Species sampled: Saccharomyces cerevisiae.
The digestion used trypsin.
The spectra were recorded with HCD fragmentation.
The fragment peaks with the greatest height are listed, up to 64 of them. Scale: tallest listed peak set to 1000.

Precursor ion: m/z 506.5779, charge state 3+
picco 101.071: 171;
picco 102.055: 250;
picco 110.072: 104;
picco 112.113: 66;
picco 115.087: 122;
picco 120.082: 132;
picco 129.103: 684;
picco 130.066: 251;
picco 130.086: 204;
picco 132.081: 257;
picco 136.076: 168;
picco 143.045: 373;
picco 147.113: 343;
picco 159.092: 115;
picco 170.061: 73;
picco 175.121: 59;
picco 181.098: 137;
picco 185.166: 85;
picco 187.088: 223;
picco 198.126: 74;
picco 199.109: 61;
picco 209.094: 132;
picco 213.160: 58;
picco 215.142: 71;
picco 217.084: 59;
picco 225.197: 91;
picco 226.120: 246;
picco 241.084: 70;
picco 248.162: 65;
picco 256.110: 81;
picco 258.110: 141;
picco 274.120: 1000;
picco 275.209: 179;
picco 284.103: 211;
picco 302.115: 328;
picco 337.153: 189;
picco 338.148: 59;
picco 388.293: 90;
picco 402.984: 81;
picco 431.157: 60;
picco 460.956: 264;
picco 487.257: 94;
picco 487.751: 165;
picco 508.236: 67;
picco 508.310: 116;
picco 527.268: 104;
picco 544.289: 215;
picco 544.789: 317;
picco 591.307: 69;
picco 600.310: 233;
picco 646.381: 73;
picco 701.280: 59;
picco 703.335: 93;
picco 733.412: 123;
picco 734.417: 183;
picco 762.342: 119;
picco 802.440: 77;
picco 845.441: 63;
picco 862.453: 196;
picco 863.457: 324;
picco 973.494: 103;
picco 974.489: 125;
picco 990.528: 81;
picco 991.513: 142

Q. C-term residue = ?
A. Lysine (K)

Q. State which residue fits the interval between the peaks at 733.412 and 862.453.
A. The interval measures 129.041 and matches glutamate (E), residue mass 129.043.

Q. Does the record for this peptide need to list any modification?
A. Nope.

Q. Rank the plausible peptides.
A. DWEPQESEELKK
Certainty: 99%

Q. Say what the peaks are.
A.
imm(Q): 101.071
imm(E): 102.055
y1-H2O: 129.103
y1-NH3: 130.086
y1: 147.113
imm(W): 159.092
a2: 274.120
y2: 275.209
b2-H2O: 284.103
b2: 302.115
y3: 388.293
b3: 431.157
y9^2: 544.289
y5: 646.381
y6: 733.412
y7: 862.453
y8-NH3: 973.494
y8-NH3 13C: 974.489

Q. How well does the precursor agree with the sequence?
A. Against the calculated m/z of 506.5755, the error is +4.8 ppm.